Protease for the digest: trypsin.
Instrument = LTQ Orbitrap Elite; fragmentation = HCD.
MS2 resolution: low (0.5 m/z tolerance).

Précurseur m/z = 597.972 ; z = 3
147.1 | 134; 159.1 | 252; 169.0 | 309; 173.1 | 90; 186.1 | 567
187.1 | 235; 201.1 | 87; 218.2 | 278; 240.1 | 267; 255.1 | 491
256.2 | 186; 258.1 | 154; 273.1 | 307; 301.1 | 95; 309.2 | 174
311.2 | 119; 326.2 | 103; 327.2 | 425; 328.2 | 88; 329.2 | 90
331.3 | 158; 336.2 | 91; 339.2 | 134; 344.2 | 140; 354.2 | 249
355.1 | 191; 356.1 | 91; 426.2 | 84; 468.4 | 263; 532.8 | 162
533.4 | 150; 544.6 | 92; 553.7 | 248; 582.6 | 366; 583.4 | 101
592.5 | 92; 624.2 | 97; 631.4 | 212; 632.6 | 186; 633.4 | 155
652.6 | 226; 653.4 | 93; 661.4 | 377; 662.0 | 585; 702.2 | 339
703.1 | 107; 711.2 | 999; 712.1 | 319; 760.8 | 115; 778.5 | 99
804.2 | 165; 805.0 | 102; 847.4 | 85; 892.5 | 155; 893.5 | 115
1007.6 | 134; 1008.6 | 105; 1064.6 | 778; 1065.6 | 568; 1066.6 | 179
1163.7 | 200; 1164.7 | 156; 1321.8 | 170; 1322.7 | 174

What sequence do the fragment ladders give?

Neutral precursor mass: 1790.894 Da, from m/z 597.972 at charge 3+.

y ladder (C-terminus first), start = water + proton (19.018):
y1 147.1: +128.1 = K/Q
y2 218.2: +71.1 = A
y3 331.3: +113.1 = L/I
y4 468.4: +137.1 = H
y5 631.4: +163.0 = Y
y6 778.5: +147.1 = F
y7 892.5: +114.0 = N
y8 1007.6: +115.1 = D
y9 1064.6: +57.0 = G
y10 1163.7: +99.1 = V
y12 1321.8: +158.1 = a gap consistent with A + S, or G + T
Whole peptide (MH+) minus the last y ion: 470.1 = residues left unassigned

b ladder, read from the N-terminal end, beginning with a proton (1.007):
b2 186.1: +185.1 = a gap consistent with A + N, or G + K/Q
b3 273.1: +87.0 = S

Joining the ladders at b 273.1 and y 1321.8: 198.0 = a gap consistent with P + T, or V + V

These steps get as far as [185.1 Da]S[198.0 Da][158.1 Da]VGDNFYHLA(K/Q), leaving the gaps open. L stands for leucine or isoleucine, which have the same mass.

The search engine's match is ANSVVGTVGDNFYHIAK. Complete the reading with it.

Gap 185.1 -> AN (185.080)
Gap 198.0 -> VV (198.137)
Gap 158.1 -> GT (158.069)
Whole peptide: calculated 1790.895 Da, measured 1790.894.

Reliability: almost certain, 99%
Matched peaks: y13²⁺ at 711.2; y9 at 1064.6; y9 iso1 at 1065.6; b2 at 186.1; b3-H2O at 255.1; y12²⁺ at 661.4; y10²⁺ at 582.6; b3 at 273.1; y2 at 218.2; y4 at 468.4; b4-H2O at 354.2; y5 at 631.4; y10 at 1163.7; y12 iso1 at 1322.7; y12 at 1321.8; y15²⁺ at 804.2; y9²⁺ at 532.8; y3 at 331.3; y10 iso1 at 1164.7; y7 at 892.5; y8 at 1007.6; y1 at 147.1; y14²⁺ at 760.8; y8 iso1 at 1008.6; y6 at 778.5; y2-NH3 at 201.1